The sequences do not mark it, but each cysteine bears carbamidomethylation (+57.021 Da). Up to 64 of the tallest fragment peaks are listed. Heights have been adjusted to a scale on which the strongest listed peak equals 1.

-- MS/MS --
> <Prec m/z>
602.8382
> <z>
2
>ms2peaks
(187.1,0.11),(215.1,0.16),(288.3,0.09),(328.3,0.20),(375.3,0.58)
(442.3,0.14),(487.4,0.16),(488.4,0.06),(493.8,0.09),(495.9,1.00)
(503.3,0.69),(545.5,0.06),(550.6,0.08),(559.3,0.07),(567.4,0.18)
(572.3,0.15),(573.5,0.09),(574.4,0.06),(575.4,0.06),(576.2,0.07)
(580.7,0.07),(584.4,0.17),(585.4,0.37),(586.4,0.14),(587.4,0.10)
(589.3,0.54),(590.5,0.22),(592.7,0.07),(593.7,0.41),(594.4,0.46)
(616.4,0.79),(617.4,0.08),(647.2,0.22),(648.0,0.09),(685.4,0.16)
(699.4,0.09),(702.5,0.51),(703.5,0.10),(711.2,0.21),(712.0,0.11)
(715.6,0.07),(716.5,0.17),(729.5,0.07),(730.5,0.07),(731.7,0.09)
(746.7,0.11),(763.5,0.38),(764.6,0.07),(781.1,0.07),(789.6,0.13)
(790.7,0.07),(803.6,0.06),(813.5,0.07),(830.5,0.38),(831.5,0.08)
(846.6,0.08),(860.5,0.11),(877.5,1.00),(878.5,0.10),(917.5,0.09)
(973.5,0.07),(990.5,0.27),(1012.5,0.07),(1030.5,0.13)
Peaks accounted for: 187.1 [a2], 215.1 [b2], 288.3 [y2], 328.3 [b3], 375.3 [y3], 442.3 [b4], 495.9 [y8 2+], 503.3 [y4], 545.5 [y9 2+], 572.3 [b5-NH3], 589.3 [b5], 590.5 [b5 13C], 593.7 [parent-H2O 2+], 616.4 [y5], 617.4 [y5 13C], 685.4 [b6-NH3], 702.5 [b6], 703.5 [b6 13C], 763.5 [y6], 764.6 [y6 13C], 813.5 [b7-NH3], 830.5 [b7], 831.5 [b7 13C], 860.5 [y7-NH3], 877.5 [y7], 878.5 [y7 13C], 917.5 [b8], 973.5 [y8-NH3], 990.5 [y8], 1012.5 [b9-H2O], 1030.5 [b9]
Leading candidate: DVINFIQSLR
Match probability: 99%
Mods: none | Formula: C54H89N15O16 | Theoretical neutral mass: 1203.6612 Da | Backbone bonds with an ion: 9 of 9 | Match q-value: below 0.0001 | Protein's organism: Magallana gigas | Precursor neutral mass: 1203.662 Da

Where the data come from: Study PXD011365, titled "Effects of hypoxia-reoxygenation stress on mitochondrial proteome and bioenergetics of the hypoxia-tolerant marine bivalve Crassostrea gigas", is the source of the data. Sample: Magallana gigas. The protease here was trypsin. Fragment tolerance: 0.5 m/z.